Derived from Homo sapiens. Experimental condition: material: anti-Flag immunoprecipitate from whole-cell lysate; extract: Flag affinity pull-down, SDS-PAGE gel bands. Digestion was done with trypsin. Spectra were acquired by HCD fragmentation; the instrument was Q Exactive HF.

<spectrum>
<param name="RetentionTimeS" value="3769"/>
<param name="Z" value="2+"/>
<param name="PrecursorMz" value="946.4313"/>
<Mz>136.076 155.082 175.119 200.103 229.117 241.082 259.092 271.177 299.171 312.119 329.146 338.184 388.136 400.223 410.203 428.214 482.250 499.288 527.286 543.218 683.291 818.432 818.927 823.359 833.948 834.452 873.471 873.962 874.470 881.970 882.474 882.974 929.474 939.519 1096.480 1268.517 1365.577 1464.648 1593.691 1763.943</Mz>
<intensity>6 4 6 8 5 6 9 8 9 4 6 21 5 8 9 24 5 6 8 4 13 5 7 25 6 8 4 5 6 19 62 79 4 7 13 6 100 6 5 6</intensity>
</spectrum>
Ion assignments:
175.12	y1 +R
338.18	y2 +Y
823.36	y7
1096.48	y9 +C[Propionamide]V
1268.52	y11 +GD
1365.58	y12 +P
683.29	y12++
1464.65	y13 +V
1593.69	y14 +E
200.10	b3 +AGA
299.17	b4 +V
428.21	b5 +E
527.29	b6 +V
410.20	b5-H2O
271.18	a4
400.22	a5
499.29	a6
155.08	int(PG)
229.12	int(VE)
136.08	Y immonium
Possible sequences:
* AGAVEVPGDC[Propionamide]VPSEGDYR, 0.75
Precursor neutral mass: 1890.848 Da